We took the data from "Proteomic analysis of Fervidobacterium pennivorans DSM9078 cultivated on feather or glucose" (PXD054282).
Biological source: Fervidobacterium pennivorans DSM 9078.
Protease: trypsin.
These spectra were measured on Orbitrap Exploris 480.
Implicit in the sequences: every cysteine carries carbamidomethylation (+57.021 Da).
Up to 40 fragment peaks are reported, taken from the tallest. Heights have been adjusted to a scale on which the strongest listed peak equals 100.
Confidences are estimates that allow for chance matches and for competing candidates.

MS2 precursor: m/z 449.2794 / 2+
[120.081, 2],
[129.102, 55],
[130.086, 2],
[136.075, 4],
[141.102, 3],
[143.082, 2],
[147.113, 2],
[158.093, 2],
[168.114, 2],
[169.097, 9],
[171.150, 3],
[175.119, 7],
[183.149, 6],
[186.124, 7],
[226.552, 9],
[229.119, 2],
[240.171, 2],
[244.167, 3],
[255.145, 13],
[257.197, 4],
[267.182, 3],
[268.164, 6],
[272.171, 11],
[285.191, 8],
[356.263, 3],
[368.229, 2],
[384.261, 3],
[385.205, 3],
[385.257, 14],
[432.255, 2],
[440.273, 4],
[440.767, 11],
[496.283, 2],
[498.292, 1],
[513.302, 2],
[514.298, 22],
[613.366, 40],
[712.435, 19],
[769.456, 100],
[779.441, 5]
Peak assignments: y1+ +R (175.119), y2+ +P (272.171), y3+ +I (385.257), y4+ +E (514.298), y5+ +V (613.366), y6+ +V (712.435), y7+ +G (769.456), b2+ +KG (186.124), b3+ +V (285.191), b4+ +V (384.261), b5+ +E (513.302), y1-NH3+ (158.093), y2-NH3+ (255.145), y3-NH3+ (368.229), b2-H2O+ (168.114), b2-NH3+ (169.097), b3-H2O+ (267.182), b3-NH3+ (268.164), a3+ (257.197), a4+ (356.263), parent-H2O++ (440.273), parent-NH3++ (440.767), internal-VE (229.119), internal-GVVE (385.205)
Sequences that fit:
* KGVVEIPR	high
Molecular formula: C40H72N12O11 | Calculated mass: 896.5444 Da | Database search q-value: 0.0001 | Source protein: Probable transcriptional regulatory protein Ferpe_1384 (Ferpe_1384, H9UD65) | Residues: 137-144 | Species: Fervidobacterium pennivorans | Measured neutral mass: 896.544 Da | Residues the ladder does not order: none